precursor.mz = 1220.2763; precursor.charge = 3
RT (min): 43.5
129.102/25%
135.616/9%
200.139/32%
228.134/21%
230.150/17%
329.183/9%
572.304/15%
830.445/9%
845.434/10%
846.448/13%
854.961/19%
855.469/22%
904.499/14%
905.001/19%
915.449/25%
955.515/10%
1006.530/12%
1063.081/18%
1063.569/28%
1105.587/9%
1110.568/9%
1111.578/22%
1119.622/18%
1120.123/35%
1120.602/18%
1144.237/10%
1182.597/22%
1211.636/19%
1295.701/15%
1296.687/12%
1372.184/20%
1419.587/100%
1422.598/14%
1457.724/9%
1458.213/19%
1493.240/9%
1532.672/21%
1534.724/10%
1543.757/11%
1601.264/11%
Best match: NITKDTAGNPVALGDKIVTCIIPCGTCDACLNTPAR
Confidence: high
Alternative assignments: none found
Molecular formula: C153H260N44O51S4; Calculated monoisotopic mass: 3657.7987 Da; Precursor error: +2.3 ppm; Share of listed intensity explained: 49%; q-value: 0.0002; From protein: Alcohol dehydrogenase zinc-binding domain protein (Amuc_2116, B2UPP7); Taxon: Akkermansia muciniphila; Order not shown by the fragments: N1-I2, K4-D5, T6-A7, G8-N9, P10-V11, G14-I17, T19-C20, P23-D28, A29-R36
Fragment annotation: b22^2+i 1120.123, a2 200.139, b9 915.449, b12 1182.597, b17^2+i 855.469, b11 1111.578, b2 228.134, y29^2 1458.213, b17^2 854.961, b18^2+i 905.001, b22^2 1119.622, b21^2 1063.081, b5 572.304, b13 1295.701, b18^2 904.499, b17-17^2 846.448, b20^2 1006.530, y8 845.434, b3 329.183

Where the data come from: Sample: Akkermansia muciniphila ATCC BAA-835. Recorded for this sample: strain: MucT (ATCC BAA-835); material: cells; medium: basal medium; treatment: vehicle control; time: 21 h. Proteolysis was carried out with trypsin. Instrument: Orbitrap Exploris 480; fragmentation: HCD.